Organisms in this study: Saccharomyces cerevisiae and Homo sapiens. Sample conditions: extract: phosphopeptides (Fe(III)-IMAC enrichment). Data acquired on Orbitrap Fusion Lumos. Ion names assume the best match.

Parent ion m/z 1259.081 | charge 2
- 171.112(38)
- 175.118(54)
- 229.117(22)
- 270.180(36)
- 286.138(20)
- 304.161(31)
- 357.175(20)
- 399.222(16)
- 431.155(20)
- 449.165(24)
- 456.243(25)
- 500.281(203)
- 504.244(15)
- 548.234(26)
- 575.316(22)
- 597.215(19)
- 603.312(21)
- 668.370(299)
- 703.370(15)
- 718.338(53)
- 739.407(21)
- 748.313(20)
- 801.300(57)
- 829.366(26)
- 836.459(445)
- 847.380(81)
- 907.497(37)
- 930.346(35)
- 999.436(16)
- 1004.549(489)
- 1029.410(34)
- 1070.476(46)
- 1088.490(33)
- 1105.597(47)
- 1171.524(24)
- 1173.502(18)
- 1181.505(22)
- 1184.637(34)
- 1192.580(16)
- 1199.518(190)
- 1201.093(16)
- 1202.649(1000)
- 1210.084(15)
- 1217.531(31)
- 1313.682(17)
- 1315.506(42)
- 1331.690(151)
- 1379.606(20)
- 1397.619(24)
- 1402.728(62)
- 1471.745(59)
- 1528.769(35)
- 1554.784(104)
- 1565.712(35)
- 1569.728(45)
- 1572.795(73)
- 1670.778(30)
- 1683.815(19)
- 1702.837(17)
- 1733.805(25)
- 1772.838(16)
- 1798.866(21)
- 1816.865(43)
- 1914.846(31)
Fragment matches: 175.12: y1+ +R | 304.16: y2+ +E | 500.28: y4+ +PV | 668.37: y6+ +PA | 739.41: y7+ +A | 836.46: y8+ +P | 907.50: y9+ +A | 1004.55: y10+ +P | 1105.60: y11+ +T | 1202.65: y12+ +P | 1331.69: y13+ +E | 1402.73: y14+ +A | 1569.73: y15+ +S[Phospho] | 1670.78: y16+ +T | 1914.85: y18+ +DE | 171.11: b2+ +AV | 270.18: b3+ +V | 399.22: b4+ +E | 456.24: b5+ +G | 603.31: b6+ +F | 718.34: b7+ +D | 847.38: b8+ +E | 1315.51: b12+ | 1184.64: y12-H2O+ | 1313.68: y13-H2O+ | 1471.75: y15-H3PO4+ | 1572.80: y16-H3PO4+ | 1816.87: y18-H3PO4+ | 829.37: b8-H2O+ | 1088.49: b11-H3PO4+ | 1217.53: b12-H3PO4+ | 575.32: a6+ | 1210.08: precursor-H3PO4++ | 229.12: internal VE | 286.14: internal VEG | 449.17: internal EGFD
Putative IDs:
- AVVEGFDETS[Phospho]AEPTPAPAPAPVER (high)
PTMs: phosphorylation on S10 | Formula: C107H166N27O41P | Calculated monoisotopic mass: 2516.1472 Da | Share of listed intensity explained: 80% | Order taken from the database: A1-V2, P19-A20, P21-V22